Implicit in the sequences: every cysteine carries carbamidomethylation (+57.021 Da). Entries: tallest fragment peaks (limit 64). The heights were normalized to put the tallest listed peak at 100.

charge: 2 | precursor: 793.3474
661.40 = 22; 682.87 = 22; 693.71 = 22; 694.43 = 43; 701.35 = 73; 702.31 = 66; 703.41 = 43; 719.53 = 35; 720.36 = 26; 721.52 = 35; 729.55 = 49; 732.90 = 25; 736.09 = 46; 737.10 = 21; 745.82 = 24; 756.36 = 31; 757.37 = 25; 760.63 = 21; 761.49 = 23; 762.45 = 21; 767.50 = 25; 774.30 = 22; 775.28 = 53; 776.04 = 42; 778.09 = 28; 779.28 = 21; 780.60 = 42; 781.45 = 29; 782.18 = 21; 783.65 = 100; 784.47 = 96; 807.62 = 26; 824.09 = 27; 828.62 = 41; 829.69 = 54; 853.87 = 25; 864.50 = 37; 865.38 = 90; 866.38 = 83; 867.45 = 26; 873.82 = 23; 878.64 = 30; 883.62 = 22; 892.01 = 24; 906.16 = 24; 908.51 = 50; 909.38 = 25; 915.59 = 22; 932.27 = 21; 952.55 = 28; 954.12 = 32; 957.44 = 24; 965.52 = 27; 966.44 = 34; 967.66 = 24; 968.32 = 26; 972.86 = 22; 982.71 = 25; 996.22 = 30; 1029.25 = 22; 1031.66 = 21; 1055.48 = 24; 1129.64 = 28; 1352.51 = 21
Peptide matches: {"DGGDWM(+15.99)TLTEMVSK": "strong, 90%"}
Formula: C66H104N16O25S2
Precursor error: +0.2 ppm
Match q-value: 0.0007
From protein: Uncharacterized protein (KP509_17G083500, A0A8T2SY20)
Taxon: Ceratopteris richardii
Identified fragments: 694.43: y6; 736.09: y13 2+; 807.62: y7; 908.51: y8; 909.38: y8 M+1; 1055.48: y9; 1352.51: b12

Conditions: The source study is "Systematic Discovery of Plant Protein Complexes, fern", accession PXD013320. Source species: Ceratopteris richardii. Native protein complexes of fern (Ceratopteris richardii) frond extract were separated by size exclusion chromatography to profile co-fractionating proteins. Runs are consecutive fractions of a single separation, with no treatment comparison. Sample details: run type: fraction series; material: frond extract; extract: native extract, size exclusion chromatography. Digestion of the proteins employed trypsin. The instrument was Orbitrap Fusion. Low-resolution MS/MS; allow 0.5 m/z on fragment masses.